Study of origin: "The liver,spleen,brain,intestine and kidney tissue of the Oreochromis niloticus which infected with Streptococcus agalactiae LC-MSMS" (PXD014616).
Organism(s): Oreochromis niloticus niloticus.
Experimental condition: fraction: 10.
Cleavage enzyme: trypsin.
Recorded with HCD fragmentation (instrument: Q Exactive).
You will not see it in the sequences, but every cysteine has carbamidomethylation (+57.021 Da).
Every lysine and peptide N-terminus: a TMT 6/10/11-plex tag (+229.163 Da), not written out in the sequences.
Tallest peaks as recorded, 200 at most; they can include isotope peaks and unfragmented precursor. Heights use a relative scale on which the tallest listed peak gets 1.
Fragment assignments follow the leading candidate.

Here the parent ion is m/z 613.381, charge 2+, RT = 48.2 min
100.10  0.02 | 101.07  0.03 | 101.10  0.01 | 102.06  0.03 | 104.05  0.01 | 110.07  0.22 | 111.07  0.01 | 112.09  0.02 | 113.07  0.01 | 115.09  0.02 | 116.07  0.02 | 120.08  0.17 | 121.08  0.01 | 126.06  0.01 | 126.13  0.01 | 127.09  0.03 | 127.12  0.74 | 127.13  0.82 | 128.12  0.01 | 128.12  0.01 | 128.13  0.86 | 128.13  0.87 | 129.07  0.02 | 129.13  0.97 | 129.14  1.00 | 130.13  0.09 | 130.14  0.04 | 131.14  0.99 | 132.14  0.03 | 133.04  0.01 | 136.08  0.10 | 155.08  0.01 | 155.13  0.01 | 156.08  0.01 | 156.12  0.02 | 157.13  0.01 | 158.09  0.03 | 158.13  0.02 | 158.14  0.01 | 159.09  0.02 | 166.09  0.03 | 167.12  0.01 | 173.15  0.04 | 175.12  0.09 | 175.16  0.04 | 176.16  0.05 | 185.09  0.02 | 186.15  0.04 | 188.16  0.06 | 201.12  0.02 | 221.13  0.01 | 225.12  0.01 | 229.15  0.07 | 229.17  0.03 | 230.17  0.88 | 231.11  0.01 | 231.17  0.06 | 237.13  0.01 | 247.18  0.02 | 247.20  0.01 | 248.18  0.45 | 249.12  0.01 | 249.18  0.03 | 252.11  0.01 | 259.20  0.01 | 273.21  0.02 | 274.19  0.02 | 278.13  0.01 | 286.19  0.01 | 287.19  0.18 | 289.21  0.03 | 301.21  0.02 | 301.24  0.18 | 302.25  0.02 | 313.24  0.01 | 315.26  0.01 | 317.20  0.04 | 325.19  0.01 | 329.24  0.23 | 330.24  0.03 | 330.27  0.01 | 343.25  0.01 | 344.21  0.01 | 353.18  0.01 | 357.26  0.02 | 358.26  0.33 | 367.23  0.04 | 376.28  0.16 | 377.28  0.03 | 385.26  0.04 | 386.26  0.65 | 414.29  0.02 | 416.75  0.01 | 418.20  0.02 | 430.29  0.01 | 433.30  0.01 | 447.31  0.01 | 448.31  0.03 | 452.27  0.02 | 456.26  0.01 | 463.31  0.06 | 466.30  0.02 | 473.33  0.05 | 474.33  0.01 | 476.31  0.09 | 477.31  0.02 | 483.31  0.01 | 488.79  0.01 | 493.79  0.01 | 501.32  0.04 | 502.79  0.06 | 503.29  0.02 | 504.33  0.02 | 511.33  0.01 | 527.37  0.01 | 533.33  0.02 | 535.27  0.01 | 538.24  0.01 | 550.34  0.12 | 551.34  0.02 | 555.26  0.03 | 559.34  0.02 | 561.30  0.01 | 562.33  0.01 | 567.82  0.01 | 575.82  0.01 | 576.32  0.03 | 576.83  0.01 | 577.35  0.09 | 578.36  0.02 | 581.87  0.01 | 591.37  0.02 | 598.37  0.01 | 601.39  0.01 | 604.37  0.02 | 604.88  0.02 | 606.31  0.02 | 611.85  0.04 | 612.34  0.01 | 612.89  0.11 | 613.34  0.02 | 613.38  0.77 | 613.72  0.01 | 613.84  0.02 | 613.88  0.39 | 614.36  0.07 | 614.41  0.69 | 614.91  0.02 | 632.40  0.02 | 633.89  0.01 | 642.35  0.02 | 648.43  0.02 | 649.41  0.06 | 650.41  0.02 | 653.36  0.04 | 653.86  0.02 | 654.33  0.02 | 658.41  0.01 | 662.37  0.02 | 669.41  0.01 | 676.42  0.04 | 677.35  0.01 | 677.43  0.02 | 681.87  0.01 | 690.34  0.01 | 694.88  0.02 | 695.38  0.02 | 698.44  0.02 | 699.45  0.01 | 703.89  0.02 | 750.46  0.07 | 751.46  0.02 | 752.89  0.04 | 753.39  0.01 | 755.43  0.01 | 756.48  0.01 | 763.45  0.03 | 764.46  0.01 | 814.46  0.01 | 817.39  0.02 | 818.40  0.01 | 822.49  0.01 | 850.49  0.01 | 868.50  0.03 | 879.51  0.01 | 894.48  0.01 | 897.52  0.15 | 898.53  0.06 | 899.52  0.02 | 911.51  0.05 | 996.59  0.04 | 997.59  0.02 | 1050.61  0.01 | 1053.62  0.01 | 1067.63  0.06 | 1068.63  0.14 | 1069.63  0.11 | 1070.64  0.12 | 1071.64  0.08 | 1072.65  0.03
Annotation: 376.28 [y1], 463.31 [y2], 550.34 [y3], 649.41 [y4], 750.46 [y5], 897.52 [y6], 329.24 [b1], 476.31 [b2], 577.35 [b3], 676.42 [b4], 763.45 [b5], 850.49 [b6], 358.26 [y1-H2O], 879.51 [y6-H2O], 559.34 [b3-H2O], 658.41 [b4-H2O], 301.24 [a1], 448.31 [a2], 648.43 [a4], 822.49 [a6], 604.37 [parent-H2O^2+], 613.38 [parent^2+], 120.08 [imm(F)], 230.17 [intact tag], 126.13 [reporter], 127.12 [reporter], 127.13 [reporter], 128.12 [reporter], 128.12 [reporter], 128.13 [reporter], 128.13 [reporter], 129.13 [reporter], 129.14 [reporter], 130.13 [reporter], 130.14 [reporter], 131.14 [reporter], 121.08 [imm(F) isotope], 132.14 [reporter isotope], 231.17 [intact tag isotope], 302.25 [a1 isotope], 330.24 [b1 isotope], 377.28 [y1 isotope], 477.31 [b2 isotope], 551.34 [y3 isotope], 578.36 [b3 isotope], 604.88 [parent-H2O^2+ isotope], 613.88 [parent^2+ isotope], 650.41 [y4 isotope], 677.43 [b4 isotope], 751.46 [y5 isotope], 764.46 [b5 isotope], 898.53 [y6 isotope]
Proposed peptides: {"VFTVSSK": "confident"}
Theoretical neutral mass: 1224.7484 Da; Intensity explained: 66%; Bonds covered: 6 of 6; Measured neutral mass: 1224.747 Da